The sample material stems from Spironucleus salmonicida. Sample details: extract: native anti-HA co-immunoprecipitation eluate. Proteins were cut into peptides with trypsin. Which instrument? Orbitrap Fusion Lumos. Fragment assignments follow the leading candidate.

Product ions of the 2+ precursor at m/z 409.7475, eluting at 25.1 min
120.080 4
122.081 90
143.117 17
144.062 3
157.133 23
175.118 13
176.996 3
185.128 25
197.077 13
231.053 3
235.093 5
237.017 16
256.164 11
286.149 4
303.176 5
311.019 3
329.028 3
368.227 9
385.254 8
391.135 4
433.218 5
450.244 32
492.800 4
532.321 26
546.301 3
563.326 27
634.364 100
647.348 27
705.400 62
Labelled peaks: 175.118 (y1), 303.176 (y2), 450.244 (y3), 563.326 (y4), 634.364 (y5), 705.400 (y6), 185.128 (b2), 256.164 (b3), 286.149 (y2-NH3), 433.218 (y3-NH3), 546.301 (y4-NH3), 157.133 (a2), 120.080 (immonium F)
Interpretation: LAALFQR - 0.99
Modifications: none; Calculated monoisotopic mass: 817.4810 Da; Matched intensity: 57%; Bond coverage: 6 of 6; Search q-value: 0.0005; Source protein: ATP-dependent RNA helicase (SS50377_14105, V6LQX9); Position in protein: 491-497; Protein's organism: Spironucleus salmonicida; Observed mass: 817.480 Da; Stretches of unproven order: none